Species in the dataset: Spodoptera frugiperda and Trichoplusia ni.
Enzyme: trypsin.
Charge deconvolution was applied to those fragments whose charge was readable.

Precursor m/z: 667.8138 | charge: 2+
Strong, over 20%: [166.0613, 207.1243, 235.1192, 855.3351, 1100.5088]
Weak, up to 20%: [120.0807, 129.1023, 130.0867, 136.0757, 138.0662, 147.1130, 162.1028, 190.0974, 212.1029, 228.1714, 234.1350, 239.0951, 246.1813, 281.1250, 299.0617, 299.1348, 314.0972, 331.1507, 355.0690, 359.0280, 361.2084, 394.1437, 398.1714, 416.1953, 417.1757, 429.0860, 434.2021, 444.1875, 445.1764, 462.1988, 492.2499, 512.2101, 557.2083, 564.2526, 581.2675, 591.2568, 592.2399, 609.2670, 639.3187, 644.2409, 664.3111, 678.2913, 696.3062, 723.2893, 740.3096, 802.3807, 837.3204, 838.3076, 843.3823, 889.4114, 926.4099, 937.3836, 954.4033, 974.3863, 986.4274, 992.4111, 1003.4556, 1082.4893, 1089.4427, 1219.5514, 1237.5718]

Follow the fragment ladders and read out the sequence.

Precursor record: m/z 667.8138 | charge 2+ | neutral mass 1333.613 Da.

y series, reading in from the C-terminus, initial value water plus a proton (19.018):
y1 147.1130: +128.0952 = K
y2 246.1813: +99.0683 = V
y3 361.2084: +115.0271 = D
y4 492.2499: +131.0415 = M
y5 639.3187: +147.0688 = F
y6 802.3807: +163.0620 = Y
y7 889.4114: +87.0307 = S
y8 1003.4556: +114.0442 = N
y9 1100.5088: +97.0532 = P
y10 1237.5718: +137.0630 = H
Difference between MH+ and the last y ion: 97.05 = P

Beginning at a proton (1.007), read the b ions from the N-terminus:
b2 235.1192: +234.1119 = possibly A + Y, or F + S, or H + P (order not shown)
b? 696.3062: +461.1870 = an unassigned stretch
b? 843.3823: +147.0761 = F
b? 1089.4427: +246.0604 = possibly D + M (order not shown)
Step from the final b ion to the whole peptide (MH+ - H2O): 227.17 = possibly K + V (order not shown)

The spectrum is assigned to PHPNSYFMDVK, calculated mass 1333.613 Da.

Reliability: 99%
Assigned peaks: y1+ 147.1130 | y2+ 246.1813 | y3+ 361.2084 | y4+ 492.2499 | y5+ 639.3187 | y6+ 802.3807 | y7+ 889.4114 | y8+ 1003.4556 | y9+ 1100.5088 | y10+ 1237.5718 | b2+ 235.1192 | b6+ 696.3062 | b7+ 843.3823 | b9+ 1089.4427 | y1-H2O+ 129.1023 | y1-NH3+ 130.0867 | y2-H2O+ 228.1714 | y8-NH3+ 986.4274 | y9-H2O+ 1082.4893 | y10-H2O+ 1219.5514 | a2+ 207.1243 | PN internal 212.1029 | PNS-H2O internal 281.1250 | PNS internal 299.1348 | FMD internal 394.1437 | SYF internal 398.1714 | PNSY internal 462.1988 | YFMD internal 557.2083 | PNSYF internal 609.2670 | PNSYFM internal 740.3096 | Imm-F 120.0807 | Imm-Y 136.0757